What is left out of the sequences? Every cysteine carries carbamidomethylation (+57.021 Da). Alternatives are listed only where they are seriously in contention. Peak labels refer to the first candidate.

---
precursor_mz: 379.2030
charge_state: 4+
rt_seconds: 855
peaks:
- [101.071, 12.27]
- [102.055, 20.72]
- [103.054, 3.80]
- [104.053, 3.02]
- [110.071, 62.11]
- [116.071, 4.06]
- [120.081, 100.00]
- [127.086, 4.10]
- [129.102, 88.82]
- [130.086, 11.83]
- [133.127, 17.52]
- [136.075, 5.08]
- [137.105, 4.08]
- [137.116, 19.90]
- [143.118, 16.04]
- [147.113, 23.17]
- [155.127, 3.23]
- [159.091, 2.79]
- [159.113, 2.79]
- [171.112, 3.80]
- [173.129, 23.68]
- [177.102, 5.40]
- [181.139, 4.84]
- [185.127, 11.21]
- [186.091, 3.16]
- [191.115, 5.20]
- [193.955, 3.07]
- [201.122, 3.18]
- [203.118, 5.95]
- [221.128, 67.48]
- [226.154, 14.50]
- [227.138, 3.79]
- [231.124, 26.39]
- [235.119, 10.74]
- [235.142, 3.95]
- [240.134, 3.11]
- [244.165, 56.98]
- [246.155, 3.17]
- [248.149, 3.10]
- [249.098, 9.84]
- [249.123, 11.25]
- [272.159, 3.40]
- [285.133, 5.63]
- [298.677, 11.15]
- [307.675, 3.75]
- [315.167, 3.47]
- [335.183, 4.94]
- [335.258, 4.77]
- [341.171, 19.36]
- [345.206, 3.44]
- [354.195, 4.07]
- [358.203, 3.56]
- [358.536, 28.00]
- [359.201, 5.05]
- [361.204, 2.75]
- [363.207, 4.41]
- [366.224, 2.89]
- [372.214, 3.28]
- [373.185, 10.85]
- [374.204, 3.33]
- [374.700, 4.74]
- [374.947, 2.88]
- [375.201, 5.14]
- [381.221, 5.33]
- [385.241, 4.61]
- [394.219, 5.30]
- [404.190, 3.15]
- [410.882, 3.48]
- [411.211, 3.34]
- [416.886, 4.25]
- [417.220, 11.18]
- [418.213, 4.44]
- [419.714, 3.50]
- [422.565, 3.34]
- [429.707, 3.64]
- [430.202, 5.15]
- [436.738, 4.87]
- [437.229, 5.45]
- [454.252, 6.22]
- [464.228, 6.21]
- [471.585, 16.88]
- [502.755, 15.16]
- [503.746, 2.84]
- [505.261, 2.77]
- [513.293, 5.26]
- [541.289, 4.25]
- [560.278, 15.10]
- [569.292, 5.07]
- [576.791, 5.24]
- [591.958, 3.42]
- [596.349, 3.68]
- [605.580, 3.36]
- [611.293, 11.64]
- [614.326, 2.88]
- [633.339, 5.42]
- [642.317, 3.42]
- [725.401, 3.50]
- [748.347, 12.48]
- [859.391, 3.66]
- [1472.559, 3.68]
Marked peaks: {"120.081": "imm. F", "129.102": "y1-18", "221.128": "a2", "110.071": "imm. H", "244.165": "y2", "147.113": "y1", "102.055": "imm. E", "471.585": "y11^3", "560.278": "y9-18^2", "226.154": "y2-18", "101.071": "imm. Q", "130.086": "y1-17", "249.123": "b2", "298.677": "y5^2", "235.119": "int HP", "285.133": "int HF", "633.339": "y10^2", "381.221": "y3", "394.219": "int KQH", "191.115": "y3^2", "375.201": "p-17^4 iso1", "569.292": "y9^2", "359.201": "b3-18", "436.738": "y7^2", "374.700": "p-18^4", "363.207": "y6^2", "541.289": "int FKQH", "354.195": "y6-18^2", "227.138": "y2-17", "596.349": "y5", "725.401": "y6", "422.565": "y10^3", "374.947": "p-17^4", "505.261": "y8^2"}
Candidate: TFKQHFESKHPK
Chance of being right: 99%
Modifications: none | Chemical formula: C70H104N20O18 | Species: Homo sapiens | Precursor neutral mass: 1512.783 Da | Order not fixed by the main ion series: S8-K9

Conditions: organism=Homo sapiens. Sample details: extract: whole proteome; method: triplex SILAC (light/medium/heavy), basic reversed-phase fractionation, Q Exactive; silac mix: light DMSO, medium lenalidomide 1 uM, heavy lenalidomide 10 uM; fraction: 01. Protein digestion was performed with trypsin. Fragmentation was done with HCD.